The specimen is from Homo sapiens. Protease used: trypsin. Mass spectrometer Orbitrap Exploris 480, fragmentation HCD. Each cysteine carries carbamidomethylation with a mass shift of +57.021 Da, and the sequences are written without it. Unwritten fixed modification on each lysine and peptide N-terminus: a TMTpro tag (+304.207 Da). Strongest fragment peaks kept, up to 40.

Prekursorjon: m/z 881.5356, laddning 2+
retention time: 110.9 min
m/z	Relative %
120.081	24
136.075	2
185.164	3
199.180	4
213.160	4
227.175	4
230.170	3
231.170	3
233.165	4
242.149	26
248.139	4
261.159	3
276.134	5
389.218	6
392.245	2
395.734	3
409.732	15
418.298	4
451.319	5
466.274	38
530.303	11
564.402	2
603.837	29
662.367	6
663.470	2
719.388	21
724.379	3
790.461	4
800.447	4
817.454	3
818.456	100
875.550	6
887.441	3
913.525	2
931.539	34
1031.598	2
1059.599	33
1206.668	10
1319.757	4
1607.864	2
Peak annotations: F immonium at 120.081 | internal-LL-CO at 199.180 | y2-H2O at 213.160 | internal-LL at 227.175 | y2 at 231.170 | internal-FL-CO at 233.165 | internal-LQ at 242.149 | internal-QF-CO at 248.139 | internal-FL at 261.159 | internal-QF at 276.134 | internal-LQF at 389.218 | b1 at 418.298 | b3 at 662.367 | b4 at 719.388 | a5 at 790.461 | b5-H2O at 800.447 | b5 at 818.456 | b6-H2O at 913.525 | b6 at 931.539 | a7 at 1031.598 | b7 at 1059.599 | b8 at 1206.668 | b9 at 1319.757
Proposed sequence: IEDGVLQFLVLLV
Assignment confidence: firm
PTMs: only the fixed ones
Molecular formula: C78[13C]7H141N15[15N]2O22
Theoretical neutral mass: 1761.0613 Da
Matched intensity: 70%
Backbone bonds with an ion: 9 of 12
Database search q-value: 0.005
From protein: Collagen alpha-3(VI) chain (COL6A3, P12111)
Taxon: Homo sapiens
Neutral mass: 1761.057 Da